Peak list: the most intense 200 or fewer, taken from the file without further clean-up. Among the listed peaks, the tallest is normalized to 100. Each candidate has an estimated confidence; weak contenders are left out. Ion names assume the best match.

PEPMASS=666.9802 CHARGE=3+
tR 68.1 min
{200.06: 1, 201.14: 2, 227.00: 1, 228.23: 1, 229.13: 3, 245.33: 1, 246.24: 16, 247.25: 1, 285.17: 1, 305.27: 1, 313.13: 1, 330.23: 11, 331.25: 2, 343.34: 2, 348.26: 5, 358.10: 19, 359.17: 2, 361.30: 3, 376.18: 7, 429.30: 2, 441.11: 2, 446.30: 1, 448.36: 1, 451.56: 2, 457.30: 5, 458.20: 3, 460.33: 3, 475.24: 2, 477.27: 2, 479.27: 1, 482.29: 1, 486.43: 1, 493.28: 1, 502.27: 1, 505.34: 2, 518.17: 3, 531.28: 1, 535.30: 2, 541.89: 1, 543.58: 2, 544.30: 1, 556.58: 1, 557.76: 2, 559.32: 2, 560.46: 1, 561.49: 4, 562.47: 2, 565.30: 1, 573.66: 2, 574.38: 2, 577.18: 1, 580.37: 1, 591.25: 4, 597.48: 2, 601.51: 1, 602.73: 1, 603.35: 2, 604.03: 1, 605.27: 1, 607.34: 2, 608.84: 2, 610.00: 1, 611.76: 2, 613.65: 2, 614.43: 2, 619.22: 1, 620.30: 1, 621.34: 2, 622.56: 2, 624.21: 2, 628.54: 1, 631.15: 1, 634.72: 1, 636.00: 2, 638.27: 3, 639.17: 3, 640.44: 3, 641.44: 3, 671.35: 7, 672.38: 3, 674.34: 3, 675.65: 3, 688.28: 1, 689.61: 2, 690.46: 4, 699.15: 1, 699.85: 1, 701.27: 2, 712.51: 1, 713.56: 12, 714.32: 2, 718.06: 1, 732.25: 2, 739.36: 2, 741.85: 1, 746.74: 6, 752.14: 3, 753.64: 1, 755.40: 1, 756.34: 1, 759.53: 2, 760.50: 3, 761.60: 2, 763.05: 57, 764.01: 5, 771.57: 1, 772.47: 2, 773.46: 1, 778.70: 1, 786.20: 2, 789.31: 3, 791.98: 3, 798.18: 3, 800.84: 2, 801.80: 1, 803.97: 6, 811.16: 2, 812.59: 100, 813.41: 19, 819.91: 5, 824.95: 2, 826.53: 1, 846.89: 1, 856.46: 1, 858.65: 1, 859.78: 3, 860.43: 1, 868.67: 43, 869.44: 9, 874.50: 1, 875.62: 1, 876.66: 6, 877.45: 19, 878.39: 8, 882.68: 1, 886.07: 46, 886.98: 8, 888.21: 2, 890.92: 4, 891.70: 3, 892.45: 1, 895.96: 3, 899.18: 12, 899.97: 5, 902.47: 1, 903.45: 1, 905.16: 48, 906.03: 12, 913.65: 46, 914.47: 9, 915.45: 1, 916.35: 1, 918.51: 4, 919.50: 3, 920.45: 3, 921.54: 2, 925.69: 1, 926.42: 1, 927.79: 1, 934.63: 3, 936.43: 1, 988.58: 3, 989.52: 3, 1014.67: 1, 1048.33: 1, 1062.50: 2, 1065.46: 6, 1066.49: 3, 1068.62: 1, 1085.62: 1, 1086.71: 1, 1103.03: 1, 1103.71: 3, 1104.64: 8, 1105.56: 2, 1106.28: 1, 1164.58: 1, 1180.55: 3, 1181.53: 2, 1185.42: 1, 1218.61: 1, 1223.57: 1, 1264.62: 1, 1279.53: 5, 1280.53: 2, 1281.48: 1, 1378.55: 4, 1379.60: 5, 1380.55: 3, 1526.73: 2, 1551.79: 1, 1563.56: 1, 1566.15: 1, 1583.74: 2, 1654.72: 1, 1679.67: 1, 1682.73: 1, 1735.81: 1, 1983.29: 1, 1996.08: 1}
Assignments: 246.24 = y(2) +VK; 361.30 = y(3) +D; 460.33 = y(7)²⁺; 713.56 = y(11)²⁺; 763.05 = y(12)²⁺ +V; 812.59 = y(13)²⁺ +V; 886.07 = y(14)²⁺ +F; 376.18 = b(2) +(ac)-WF; 475.24 = b(3) +V; 819.91 = b(12)²⁺; 877.45 = b(13)²⁺ +D; 358.10 = b(2)-H2O; 457.30 = b(3)-H2O; 671.35 = b(5)-H2O; 1379.60 = b(10)-NH3; 868.67 = b(13)-H2O²⁺; 348.26 = a(2); 359.17 = b(2)-H2O isotope; 672.38 = b(5)-H2O isotope; 1380.55 = b(10)-NH3 isotope
Leading candidate: (ac)-WFVVDEFDRC(cam)LEDVK
Certainty: 0.75
Competing matches: none of these (0.25)
Measured neutral mass: 1997.919 Da

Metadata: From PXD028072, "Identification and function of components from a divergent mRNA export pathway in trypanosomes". Species of origin: Trypanosoma cruzi Dm28c. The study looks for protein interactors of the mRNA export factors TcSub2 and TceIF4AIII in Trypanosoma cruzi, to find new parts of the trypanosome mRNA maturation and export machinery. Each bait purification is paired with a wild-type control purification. Recorded for this sample: strain: Dm28c; treatment: pull-down bait TcSub2. Cleavage enzyme: trypsin. Instrument: LTQ Orbitrap XL ETD. Fragment m/z values are accurate only to about 0.5.